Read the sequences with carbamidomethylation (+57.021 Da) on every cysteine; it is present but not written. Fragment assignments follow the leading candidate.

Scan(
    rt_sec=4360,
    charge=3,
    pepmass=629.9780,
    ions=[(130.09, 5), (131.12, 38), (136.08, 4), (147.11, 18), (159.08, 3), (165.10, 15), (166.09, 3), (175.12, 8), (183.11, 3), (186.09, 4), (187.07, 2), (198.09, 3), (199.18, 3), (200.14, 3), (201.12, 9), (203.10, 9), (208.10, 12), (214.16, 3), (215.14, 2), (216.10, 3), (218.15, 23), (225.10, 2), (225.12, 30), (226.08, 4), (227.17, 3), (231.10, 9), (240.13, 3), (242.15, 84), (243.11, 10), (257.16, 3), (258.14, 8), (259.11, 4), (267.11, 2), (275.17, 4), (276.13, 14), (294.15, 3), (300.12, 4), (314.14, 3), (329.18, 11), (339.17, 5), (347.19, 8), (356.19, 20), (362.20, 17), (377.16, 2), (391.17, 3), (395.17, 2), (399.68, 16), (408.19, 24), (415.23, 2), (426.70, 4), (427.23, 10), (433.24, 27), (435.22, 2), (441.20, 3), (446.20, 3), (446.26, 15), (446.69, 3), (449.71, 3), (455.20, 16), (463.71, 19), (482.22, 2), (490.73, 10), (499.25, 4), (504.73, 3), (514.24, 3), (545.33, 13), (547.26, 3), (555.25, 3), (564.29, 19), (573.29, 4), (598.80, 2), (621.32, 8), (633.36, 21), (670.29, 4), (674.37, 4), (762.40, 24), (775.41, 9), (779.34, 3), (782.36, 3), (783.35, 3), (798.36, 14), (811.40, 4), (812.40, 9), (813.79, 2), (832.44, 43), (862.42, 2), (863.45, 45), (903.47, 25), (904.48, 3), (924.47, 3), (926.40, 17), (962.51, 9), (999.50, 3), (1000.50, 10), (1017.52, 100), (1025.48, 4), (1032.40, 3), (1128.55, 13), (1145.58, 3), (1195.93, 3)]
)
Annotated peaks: 147.11 = y1 +K; 275.17 = y2 +Q; 362.20 = y3 +S; 433.24 = y4 +A; 633.36 = y6 +SI; 762.40 = y7 +E; 863.45 = y8 +T; 962.51 = y9 +V; 276.13 = b2 +FQ; 670.29 = b5 +EHQ; 798.36 = b6 +Q; 399.68 = b6(2+); 926.40 = b7 +Q; 463.71 = b7(2+); 1025.48 = b8 +V; 130.09 = y1-17; 257.16 = y2-18; 258.14 = y2-17; 415.23 = y4-18; 259.11 = b2-17; 391.17 = b6-17(2+); 455.20 = b7-17(2+); 504.73 = b8-17(2+); 555.25 = b9-17(2+); 329.18 = internal-QVT; 356.19 = internal-QQV; 377.16 = internal-QEH-18; 395.17 = internal-QEH
Interpretation: FQEHQQQVTESIASQK (near certain, 99%)
Theoretical neutral mass: 1886.9123 Da
Intensity explained: 32%
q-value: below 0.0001
Protein match: Mitochondrial import inner membrane translocase subunit (TRIADDRAFT_26324, B3S0F2)
Position in protein: 54-69
Neutral mass: 1886.912 Da

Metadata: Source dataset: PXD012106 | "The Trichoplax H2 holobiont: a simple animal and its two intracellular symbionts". Sample organism: Trichoplax sp. H2. Recorded for this sample: material: whole animals. The protease here was trypsin. Acquisition: HCD on Q Exactive.